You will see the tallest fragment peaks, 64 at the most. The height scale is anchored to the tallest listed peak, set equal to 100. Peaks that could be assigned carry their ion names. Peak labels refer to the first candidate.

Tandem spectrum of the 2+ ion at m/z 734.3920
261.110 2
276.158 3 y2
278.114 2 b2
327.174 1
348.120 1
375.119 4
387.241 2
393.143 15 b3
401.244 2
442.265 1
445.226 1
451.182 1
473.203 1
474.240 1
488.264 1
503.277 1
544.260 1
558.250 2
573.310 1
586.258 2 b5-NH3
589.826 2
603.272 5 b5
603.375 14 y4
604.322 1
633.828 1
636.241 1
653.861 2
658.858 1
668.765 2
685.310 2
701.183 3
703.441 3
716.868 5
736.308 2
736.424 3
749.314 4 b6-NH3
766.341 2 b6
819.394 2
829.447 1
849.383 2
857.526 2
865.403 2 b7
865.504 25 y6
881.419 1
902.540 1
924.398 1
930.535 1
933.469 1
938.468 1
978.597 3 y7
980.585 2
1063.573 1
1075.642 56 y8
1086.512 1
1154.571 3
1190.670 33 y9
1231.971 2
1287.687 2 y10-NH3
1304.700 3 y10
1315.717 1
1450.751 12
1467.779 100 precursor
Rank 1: YNDPIYVK(+86.04)LEK
Match confidence: highly likely
Molecular formula: C69H106N14O21 | Mass error: +2.6 ppm

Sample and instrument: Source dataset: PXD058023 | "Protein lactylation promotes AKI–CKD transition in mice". organism=Mus musculus. Sample details: material: kidney. Proteolysis was carried out with trypsin. Data acquired on timsTOF Pro. Where isotope peaks gave a fragment's charge, it was converted to its singly charged m/z.